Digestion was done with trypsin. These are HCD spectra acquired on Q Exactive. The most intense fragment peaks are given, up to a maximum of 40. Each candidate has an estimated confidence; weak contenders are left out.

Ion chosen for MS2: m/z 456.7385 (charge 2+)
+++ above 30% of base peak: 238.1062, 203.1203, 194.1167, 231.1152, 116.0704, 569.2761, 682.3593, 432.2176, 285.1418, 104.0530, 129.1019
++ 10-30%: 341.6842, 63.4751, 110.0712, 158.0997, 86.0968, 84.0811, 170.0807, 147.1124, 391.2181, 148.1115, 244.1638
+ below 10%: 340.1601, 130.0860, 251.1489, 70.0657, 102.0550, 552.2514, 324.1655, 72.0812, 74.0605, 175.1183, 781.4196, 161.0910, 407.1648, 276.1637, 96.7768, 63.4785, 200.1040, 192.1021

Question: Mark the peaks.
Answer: 203.1203 -> a2, 231.1152 -> b2, 569.2761 -> y5, 682.3593 -> y6, 432.2176 -> y4, 285.1418 -> y5^2, 104.0530 -> M immonium, 129.1019 -> y1-H2O, 341.6842 -> y6^2, 110.0712 -> H immonium, 86.0968 -> L/I immonium, 84.0811 -> K-NH3 immonium, 147.1124 -> y1, 391.2181 -> y7^2, 130.0860 -> y1-NH3, 251.1489 -> internal LH, 552.2514 -> y5-NH3, 72.0812 -> V immonium

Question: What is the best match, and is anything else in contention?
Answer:
1. MVLHGNNK - 99%

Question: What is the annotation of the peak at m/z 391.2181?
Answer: That's y7^2 at m/z 391.2181, in other words the last 7 residues (VLHGNNK), charge 2+.

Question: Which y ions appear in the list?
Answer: y1, y4, y5, y6 and y7.